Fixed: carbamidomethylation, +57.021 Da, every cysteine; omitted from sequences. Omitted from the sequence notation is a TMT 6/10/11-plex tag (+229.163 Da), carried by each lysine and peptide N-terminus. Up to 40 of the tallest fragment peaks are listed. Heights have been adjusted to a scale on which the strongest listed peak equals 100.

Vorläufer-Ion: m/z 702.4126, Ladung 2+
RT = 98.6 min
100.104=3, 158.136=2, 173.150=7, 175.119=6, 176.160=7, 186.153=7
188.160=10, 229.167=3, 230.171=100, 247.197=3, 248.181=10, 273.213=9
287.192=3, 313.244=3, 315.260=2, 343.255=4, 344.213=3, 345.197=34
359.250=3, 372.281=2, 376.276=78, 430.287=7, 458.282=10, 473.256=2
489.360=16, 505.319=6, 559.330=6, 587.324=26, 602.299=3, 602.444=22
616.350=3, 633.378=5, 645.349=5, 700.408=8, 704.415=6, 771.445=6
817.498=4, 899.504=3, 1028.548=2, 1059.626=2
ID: DLELAQEK
ID confidence: 0.99
Modifications: only the fixed ones
Chemical formula: C56[13C]8H108N12[15N]2O20
Monoisotopic mass: 1402.8073 Da
Intensity explained: 70%
Residues whose order the peaks leave open: none
Explained peaks: whole tag at 230.171, b1 at 345.197, y1-NH3 at 359.250, y1 at 376.276, a2 at 430.287, b2 at 458.282, y2 at 505.319, a3 at 559.330, b3 at 587.324, y3-NH3 at 616.350, y3 at 633.378, b4 at 700.408, y4 at 704.415, b5 at 771.445, y5 at 817.498, b6 at 899.504, b7 at 1028.548, y7 at 1059.626

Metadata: Peptides were generated by digestion with trypsin. Instrument: Q Exactive HF; fragmentation: HCD.